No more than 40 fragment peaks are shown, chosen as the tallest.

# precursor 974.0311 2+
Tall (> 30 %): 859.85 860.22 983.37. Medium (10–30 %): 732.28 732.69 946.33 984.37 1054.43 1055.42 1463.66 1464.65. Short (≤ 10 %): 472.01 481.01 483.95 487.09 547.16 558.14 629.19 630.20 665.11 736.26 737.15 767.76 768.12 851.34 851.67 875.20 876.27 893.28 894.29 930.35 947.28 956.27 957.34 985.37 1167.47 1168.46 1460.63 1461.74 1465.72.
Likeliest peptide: EVPSAPAQLAPASVAAPATAK
Chance of being right: 90%
PTMs: none
Molecular formula: C86H143N23O28
Calculated monoisotopic mass: 1946.0473 Da
Mass error: +0.2 ppm
Intensity explained: 67%
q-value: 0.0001
Measured neutral mass: 1946.048 Da
Order not shown by the fragments: E1-V2, P3-S4, P6-Q8, P11-V14, P17-K21
Explained peaks:
| m/z | ion |
|---|---|
| 860.22 | y19++ |
| 983.37 | y11 |
| 1463.66 | y16 |
| 984.37 | y11 13C |
| 1054.43 | y12 |
| 1464.65 | y16 13C |
| 1055.42 | y12 13C |
| 732.28 | y16++ |
| 946.33 | b10-H2O |
| 487.09 | y5 |
| 1167.47 | y13 |
| 893.28 | b9 |
| 875.20 | b9-H2O |
| 629.19 | y7 |
| 1168.46 | y13 13C |
| 767.76 | y17++ |
| 894.29 | b9 13C |
| 1461.74 | b16 13C |
| 1460.63 | b16 |
| 558.14 | y6 |
| 483.95 | b5 |

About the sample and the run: Sample source (organism): Rhizobium cf. leguminosarum. The sample: material: whole cell lysate; treatment: sulfoquinovose. The protease used was trypsin. The mass spectrometer used was LTQ Orbitrap Elite, with CID as the fragmentation method. Fragment tolerance: 0.5 m/z.